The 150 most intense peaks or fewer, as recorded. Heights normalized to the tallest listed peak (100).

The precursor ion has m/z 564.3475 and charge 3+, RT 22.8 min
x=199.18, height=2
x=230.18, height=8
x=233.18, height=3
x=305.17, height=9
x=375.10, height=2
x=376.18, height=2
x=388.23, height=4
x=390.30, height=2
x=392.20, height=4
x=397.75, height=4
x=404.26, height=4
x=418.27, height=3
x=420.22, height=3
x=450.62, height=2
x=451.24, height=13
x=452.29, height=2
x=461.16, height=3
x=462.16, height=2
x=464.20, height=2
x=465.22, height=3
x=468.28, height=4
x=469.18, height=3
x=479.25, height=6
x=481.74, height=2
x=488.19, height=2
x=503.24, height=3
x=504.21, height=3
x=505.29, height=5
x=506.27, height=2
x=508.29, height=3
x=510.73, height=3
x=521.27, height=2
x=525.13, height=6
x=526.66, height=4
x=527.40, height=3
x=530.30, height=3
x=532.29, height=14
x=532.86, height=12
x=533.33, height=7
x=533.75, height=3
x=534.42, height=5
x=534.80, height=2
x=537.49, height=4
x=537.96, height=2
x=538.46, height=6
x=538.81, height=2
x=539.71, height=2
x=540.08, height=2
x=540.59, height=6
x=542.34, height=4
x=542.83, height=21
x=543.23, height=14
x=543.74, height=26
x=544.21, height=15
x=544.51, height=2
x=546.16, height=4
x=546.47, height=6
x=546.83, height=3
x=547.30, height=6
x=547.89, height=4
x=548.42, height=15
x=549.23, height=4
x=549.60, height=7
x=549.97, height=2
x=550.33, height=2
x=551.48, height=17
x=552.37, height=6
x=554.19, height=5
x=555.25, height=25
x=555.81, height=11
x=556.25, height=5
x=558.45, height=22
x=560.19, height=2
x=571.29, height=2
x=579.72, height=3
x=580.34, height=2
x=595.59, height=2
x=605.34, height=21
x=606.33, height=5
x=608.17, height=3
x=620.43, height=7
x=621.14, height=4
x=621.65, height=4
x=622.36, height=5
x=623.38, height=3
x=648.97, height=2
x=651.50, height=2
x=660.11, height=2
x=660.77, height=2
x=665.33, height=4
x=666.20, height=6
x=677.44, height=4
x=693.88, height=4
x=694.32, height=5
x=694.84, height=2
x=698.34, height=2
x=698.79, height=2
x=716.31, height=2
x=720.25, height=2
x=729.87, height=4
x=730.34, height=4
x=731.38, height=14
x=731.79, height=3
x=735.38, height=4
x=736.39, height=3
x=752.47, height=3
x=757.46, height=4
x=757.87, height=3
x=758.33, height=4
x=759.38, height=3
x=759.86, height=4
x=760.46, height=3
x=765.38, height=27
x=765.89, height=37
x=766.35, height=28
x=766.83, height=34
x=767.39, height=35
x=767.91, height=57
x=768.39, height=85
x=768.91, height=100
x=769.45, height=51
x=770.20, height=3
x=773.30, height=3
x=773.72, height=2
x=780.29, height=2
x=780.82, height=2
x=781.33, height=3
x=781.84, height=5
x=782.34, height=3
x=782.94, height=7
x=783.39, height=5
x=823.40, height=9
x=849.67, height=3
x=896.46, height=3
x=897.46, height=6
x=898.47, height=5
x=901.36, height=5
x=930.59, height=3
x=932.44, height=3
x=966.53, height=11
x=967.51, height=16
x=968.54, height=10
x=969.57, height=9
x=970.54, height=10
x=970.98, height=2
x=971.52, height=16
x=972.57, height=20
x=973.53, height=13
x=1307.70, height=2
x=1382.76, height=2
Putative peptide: (+304.21)-GK(+304.21)YEGPK(+304.21)
Est. probability: 0.90
Elemental formula: C59[13C]21H130N12[15N]6O20 | Theoretical neutral mass: 1690.0235 Da | Precursor error: -1.7 ppm | Explained intensity: 12% | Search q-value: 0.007 | Organism: Homo sapiens | Order not fixed by the main ion series: G1-K2, Y3-E4
Marked peaks:
451.24: y1
452.29: y1 iso1
543.74: b4++
548.42: y2
549.23: y2 iso1
558.45: parent-H2O+++
605.34: y3
606.33: y3 iso1
766.35: a2
897.46: y5

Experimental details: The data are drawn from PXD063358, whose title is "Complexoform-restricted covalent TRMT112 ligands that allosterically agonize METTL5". The sample material stems from Homo sapiens. Sample conditions: strain: Ramos; material: cells; extract: streptavidin enrichment of probe-labelled proteins (protein-directed ABPP); method: TMT multiplex, MS3, Orbitrap; multiplexed conditions: DMSO or competitors FWG-1A, FWG-1B, FWG-2A, FWG-2B (50 µM, 3 h) followed by alkyne probes FWG-3A, FWG-3B, FWG-4A, FWG-4B (10 µM, 1 h); fraction: 08. Protease for the digest: trypsin. Fragmented using CID. Fragment m/z values are accurate only to about 0.5.